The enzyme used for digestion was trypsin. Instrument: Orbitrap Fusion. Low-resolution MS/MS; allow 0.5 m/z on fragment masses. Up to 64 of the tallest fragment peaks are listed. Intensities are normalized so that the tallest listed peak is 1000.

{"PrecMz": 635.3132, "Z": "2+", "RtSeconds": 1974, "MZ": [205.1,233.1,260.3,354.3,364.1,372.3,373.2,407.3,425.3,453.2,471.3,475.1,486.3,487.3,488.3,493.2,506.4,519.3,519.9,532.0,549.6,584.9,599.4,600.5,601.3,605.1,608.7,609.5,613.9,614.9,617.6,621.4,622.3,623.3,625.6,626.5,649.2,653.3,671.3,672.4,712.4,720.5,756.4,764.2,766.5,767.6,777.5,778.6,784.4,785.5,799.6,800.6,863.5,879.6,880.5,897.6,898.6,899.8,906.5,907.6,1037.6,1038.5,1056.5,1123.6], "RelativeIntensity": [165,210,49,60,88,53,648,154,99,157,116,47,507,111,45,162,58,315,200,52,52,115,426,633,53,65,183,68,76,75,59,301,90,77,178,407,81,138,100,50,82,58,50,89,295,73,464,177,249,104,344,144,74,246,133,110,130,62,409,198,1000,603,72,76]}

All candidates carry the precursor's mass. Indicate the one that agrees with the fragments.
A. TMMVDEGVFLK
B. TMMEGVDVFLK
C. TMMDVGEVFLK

Chosen: B (TMMEGVDVFLK). Compare the matched b and y ions: 12 for A, 17 for B and 12 for C.

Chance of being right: 0.99
Interpreted peaks:
y2 260.3
y3 407.3
y4 506.4
y5 621.4
y6 720.5
y7 777.5
y8 906.5
y9 1037.6
y9^2+ 519.3
y10^2+ 584.9
b2 233.1
b3 364.1
b4 493.2
b6 649.2
b7 764.2
b8 863.5
b10 1123.6
b4-H2O 475.1
a2 205.1
prec-H2O^2+ 626.5
y5 isotope 622.3
y7 isotope 778.6
y8 isotope 907.6
y9 isotope 1038.5